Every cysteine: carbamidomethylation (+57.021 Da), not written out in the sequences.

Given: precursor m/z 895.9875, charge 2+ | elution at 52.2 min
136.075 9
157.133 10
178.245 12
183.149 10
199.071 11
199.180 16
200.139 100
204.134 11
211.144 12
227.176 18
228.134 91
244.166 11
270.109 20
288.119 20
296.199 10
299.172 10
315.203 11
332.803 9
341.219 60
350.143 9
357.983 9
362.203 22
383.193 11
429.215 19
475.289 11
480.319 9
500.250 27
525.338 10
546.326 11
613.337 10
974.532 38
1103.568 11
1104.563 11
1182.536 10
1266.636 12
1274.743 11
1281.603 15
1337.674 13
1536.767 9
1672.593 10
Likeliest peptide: NIILAYEPIW[+31.9898]AIGTGK
Confidence: 85%
Close rivals: none in contention
Modifications: dioxidation on W10
Formula: C84H131N19O24
Bond coverage: 10 of 15
From protein: Triosephosphate isomerase (tpiA, A0A2M8TS90)
Position in protein: 615-630
What each peak is:
y2: 204.134
y4: 362.203
y5: 475.289
y6: 546.326
y9: 974.532
y10: 1103.568
y11: 1266.636
y12: 1337.674
b2: 228.134
b3: 341.219
b5: 525.338
a2: 200.139
internal PI-28: 183.149
internal II-28: 199.180
internal PI: 211.144
internal II: 227.176
internal PIW[+31.9898]: 429.215
internal PIW[+31.9898]A: 500.250
internal PIW[+31.9898]AI: 613.337
immonium Y: 136.075
y10 13C: 1104.563

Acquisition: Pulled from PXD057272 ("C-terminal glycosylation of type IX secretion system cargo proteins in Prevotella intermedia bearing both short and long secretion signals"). The sample was taken from Prevotella intermedia ATCC 25611 = DSM 20706. Sample conditions: strain: ATCC 25611; medium: brain-heart infusion and tryptic soy broth with hemin, vitamin K and cysteine; time: 24 h growth. Proteins were cut into peptides with trypsin. The instrument was Orbitrap Fusion Lumos.